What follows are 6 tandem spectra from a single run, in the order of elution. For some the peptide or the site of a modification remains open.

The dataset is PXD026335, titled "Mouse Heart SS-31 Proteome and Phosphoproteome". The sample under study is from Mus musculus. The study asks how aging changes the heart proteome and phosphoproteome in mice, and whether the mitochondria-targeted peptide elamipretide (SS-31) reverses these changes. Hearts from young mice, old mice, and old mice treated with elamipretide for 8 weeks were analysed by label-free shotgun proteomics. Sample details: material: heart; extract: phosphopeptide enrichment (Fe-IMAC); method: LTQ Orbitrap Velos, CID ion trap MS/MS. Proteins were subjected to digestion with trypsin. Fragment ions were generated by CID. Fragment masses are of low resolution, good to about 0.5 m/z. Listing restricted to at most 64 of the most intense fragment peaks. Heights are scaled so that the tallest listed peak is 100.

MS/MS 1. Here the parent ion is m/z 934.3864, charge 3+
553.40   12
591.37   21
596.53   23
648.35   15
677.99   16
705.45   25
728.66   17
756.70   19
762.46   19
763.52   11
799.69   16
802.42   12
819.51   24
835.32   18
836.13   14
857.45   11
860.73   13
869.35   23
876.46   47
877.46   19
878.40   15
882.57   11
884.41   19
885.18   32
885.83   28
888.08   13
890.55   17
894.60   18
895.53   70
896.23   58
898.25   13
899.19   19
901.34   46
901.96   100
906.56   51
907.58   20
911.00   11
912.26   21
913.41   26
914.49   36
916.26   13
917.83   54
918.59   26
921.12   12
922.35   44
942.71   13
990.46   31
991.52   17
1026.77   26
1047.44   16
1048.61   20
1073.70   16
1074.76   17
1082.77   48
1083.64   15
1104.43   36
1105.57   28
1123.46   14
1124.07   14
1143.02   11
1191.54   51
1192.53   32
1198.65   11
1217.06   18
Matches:
  AES(ph)GPDLRYEM(ox)TYSGGGGGGGGGGGGGTSR isolated at M+1 (prob. 98%)
Molecular formula: C108H167N36O48PS
Calculated monoisotopic mass: 2799.1192 Da
Share of listed intensity explained: 33%
Bond coverage: 14 of 29
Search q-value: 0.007
Protein's organism: Mus musculus
Order taken from the database: A1-S3, G4-D6, L7-M11, G24-R30
Annotated peaks:
591.37,y7
596.53,y17++
648.35,y8
677.99,y18++
705.45,y9
728.66,y19++
762.46,y10
763.52,y10 isotope
819.51,y11
876.46,y12
901.34,parent-H3PO4+++
942.71,b19-H3PO4++
990.46,y14
1047.44,y15
1048.61,b21++
1082.77,y24++
1104.43,y16
1191.54,y17
1192.53,y17 isotope
1217.06,y27++

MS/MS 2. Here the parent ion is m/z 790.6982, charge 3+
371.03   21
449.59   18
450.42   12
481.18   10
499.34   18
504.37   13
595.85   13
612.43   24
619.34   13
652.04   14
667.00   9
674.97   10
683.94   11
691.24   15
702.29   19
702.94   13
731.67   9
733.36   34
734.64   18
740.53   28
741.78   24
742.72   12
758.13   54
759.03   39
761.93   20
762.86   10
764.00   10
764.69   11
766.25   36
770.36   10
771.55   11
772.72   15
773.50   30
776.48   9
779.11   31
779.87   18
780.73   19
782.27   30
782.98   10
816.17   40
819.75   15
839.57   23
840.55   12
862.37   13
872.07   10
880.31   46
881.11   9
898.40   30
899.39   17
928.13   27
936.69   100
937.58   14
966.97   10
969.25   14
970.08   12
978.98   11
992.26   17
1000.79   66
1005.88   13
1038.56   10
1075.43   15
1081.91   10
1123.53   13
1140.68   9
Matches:
  (fo)-NDLQLQVQAEQDNLNDAEER (prob. 80%)
Annotated peaks:
499.34,b4
504.37,y4
612.43,b5
619.34,y5
667.00,y11++
733.36,y6
740.53,b6
766.25,y13++
816.17,y14++
819.75,b14++
839.57,b7
840.55,b7 isotope
880.31,y15++
936.69,y16++
1000.79,y17++
1038.56,b9
1075.43,y9

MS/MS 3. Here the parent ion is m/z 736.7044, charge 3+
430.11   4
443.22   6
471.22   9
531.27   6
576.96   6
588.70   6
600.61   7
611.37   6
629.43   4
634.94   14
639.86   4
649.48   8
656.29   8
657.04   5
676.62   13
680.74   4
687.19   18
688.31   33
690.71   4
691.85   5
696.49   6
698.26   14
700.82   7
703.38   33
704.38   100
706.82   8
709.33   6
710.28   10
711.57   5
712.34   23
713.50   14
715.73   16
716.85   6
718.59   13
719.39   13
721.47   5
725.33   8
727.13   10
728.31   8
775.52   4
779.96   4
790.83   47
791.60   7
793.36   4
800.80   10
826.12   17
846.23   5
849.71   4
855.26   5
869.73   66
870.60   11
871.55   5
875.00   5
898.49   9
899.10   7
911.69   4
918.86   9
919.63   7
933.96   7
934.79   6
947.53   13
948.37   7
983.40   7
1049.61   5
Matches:
  S(ph)FGVSAPGKPSLEASLEVGAPK (prob. 90%)
  SFGVS(ph)APGKPSLEASLEVGAPK (prob. 5%)
Molecular formula: C95H155N24O34P
Calculated monoisotopic mass: 2207.0875 Da
Share of listed intensity explained: 41%
Bond coverage: 3 of 21
Protein's organism: Mus musculus
Order taken from the database: S1-S5, P7-K9, P10-K22
Annotated peaks (best match):
471.22,b4 or y5
531.27,b6-H3PO4
629.43,b6
649.48,y13++
698.26,a7
704.38,parent-H3PO4+++
790.83,y16++
826.12,y17++
869.73,y18++ or b17++
898.49,b19-H3PO4++
918.86,b18++ or y19++
933.96,b20-H3PO4++
947.53,b19++ or y20++

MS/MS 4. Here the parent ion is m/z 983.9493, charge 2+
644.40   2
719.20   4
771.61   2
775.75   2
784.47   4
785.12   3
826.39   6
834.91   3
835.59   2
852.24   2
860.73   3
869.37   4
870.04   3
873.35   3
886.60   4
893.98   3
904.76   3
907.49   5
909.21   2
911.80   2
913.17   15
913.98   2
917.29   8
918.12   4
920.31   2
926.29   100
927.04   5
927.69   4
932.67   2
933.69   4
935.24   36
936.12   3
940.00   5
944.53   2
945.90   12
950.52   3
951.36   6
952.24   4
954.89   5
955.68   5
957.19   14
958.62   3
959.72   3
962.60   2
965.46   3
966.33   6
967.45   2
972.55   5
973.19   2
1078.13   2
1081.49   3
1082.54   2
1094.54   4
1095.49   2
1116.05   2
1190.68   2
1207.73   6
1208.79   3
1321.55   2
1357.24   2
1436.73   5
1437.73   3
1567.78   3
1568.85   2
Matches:
  KAISEELDHALNDMTS(ph)I (prob. 85%)
  KAISEELDHALNDMT(ph)SI (prob. 15%)
Molecular formula: C79H132N21O33PS
Calculated monoisotopic mass: 1965.8755 Da
Share of listed intensity explained: 19%
Bond coverage: 4 of 16
Protein's organism: Mus musculus
Order taken from the database: K1-D8, H9-A10, N12-D13, M14-I17
Annotated peaks (best match):
873.35,y7
886.60,b8
935.24,parent-H3PO4++
1081.49,y9
1082.54,y9 isotope
1094.54,b10
1095.49,b10 isotope
1207.73,b11
1208.79,b11 isotope
1436.73,b13
1437.73,b13 isotope

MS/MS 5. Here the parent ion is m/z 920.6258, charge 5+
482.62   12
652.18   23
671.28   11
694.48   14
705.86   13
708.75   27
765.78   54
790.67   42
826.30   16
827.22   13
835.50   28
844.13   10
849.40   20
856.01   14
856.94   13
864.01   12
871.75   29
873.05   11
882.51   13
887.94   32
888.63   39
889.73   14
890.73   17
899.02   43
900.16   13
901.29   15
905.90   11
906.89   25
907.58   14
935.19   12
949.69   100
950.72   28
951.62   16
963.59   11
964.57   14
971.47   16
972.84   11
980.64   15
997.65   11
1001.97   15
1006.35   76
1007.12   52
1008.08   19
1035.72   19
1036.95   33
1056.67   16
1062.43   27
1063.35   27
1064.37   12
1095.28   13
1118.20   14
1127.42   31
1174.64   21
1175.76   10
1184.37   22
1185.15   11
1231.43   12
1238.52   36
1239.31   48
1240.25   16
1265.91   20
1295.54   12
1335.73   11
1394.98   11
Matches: unassigned

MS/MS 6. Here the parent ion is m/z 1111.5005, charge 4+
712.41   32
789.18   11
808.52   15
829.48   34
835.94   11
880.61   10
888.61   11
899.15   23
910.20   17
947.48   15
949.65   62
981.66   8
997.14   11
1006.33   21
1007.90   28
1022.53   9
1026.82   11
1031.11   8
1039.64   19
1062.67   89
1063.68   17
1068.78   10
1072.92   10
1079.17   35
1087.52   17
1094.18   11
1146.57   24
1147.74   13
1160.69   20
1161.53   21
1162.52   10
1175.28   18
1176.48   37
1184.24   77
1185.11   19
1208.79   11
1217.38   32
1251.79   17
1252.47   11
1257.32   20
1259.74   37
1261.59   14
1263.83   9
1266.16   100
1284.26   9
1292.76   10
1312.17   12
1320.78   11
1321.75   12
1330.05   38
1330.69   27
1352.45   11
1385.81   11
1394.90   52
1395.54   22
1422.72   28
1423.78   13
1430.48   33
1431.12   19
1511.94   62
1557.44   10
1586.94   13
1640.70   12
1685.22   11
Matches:
  (fo)-HPYFYAPELLYYAEQYNEILTQC(cam)C(cam)AEADKESC(cam)LTPK (prob. 35%)
Annotated peaks:
899.15,y15++
949.65,y16++
1062.67,y18++
1146.57,b9
1147.74,b9 isotope
1160.69,b18++
1184.24,y20++
1217.38,b19++
1259.74,b10
1330.05,y22++
1330.69,y12-H2O
1422.72,b11
1423.78,b11 isotope